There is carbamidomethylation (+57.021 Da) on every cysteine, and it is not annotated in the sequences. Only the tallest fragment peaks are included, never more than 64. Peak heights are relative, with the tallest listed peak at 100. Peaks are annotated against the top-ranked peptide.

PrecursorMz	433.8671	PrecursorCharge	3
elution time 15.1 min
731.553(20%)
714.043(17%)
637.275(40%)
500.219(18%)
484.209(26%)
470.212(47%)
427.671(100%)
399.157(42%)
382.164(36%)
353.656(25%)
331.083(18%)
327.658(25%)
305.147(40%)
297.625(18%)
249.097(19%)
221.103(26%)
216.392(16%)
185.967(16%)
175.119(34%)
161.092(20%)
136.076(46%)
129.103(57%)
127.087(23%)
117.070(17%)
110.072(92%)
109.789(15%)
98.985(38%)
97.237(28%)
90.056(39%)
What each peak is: 427.671 (b7++) | 110.072 (Imm-H) | 399.157 (b6++) | 637.275 (b5) | 90.056 (y1) | 484.209 (b8++) | 161.092 (y2) | 500.219 (b4)
Rank 1: DRNNHCGLATAA [99%]
PTMs: only the fixed ones
Precursor mass error: +0.7 ppm
Backbone bonds with an ion: 7 of 11
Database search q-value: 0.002
Neutral mass: 1298.579 Da
Termini: one end was not made by the enzyme
Order taken from the database: D1-N4, A9-T10

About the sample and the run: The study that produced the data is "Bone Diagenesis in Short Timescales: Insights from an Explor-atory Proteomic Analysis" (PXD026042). The origin of the sample is Rattus rattus. Sample conditions: material: limb bone; extract: acid-insoluble guanidine hydrochloride extract. The proteins had been digested by trypsin. The peptides were measured on Q Exactive HF.